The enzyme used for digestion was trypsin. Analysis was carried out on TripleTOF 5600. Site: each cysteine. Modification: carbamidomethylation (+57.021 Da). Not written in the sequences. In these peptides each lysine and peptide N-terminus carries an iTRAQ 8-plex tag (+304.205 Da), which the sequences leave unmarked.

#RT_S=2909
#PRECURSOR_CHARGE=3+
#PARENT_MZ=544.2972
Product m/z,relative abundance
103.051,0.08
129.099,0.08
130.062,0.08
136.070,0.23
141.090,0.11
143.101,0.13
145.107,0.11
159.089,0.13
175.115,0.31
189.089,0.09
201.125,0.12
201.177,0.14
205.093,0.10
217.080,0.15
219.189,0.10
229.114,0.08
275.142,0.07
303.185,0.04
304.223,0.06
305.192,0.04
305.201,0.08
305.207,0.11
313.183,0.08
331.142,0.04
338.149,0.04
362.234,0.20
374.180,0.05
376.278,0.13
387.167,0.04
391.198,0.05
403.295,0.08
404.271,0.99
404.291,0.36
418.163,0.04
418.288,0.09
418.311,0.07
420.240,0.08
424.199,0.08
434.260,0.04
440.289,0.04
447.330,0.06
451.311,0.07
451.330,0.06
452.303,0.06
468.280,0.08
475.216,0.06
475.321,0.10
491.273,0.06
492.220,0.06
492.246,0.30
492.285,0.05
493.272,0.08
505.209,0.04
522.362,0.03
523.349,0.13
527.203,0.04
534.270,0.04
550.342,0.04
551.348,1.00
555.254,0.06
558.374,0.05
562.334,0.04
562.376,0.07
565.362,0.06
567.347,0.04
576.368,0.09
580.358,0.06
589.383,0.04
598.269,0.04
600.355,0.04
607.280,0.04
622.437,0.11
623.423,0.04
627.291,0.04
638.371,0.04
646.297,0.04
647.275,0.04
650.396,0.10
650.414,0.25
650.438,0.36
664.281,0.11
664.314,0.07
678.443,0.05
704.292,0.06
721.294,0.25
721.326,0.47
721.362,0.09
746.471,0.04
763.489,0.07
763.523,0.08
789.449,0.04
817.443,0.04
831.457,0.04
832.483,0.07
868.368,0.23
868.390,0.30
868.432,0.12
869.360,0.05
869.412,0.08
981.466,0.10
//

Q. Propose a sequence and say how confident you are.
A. VFVIFGGDTSER (confidence 99%)

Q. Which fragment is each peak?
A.
m/z 391.20: y3
m/z 475.22: y4-NH3
m/z 492.25: y4
m/z 523.35: a2
m/z 551.35: b2
m/z 607.28: y5
m/z 647.28: y6-NH3
m/z 650.41: b3
m/z 664.28: y6
m/z 704.29: y7-NH3
m/z 763.49: b4
m/z 868.39: y8
m/z 981.47: y9

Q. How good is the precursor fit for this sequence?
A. The calculated m/z equals 544.2963; accordingly, the error equals +1.7 ppm.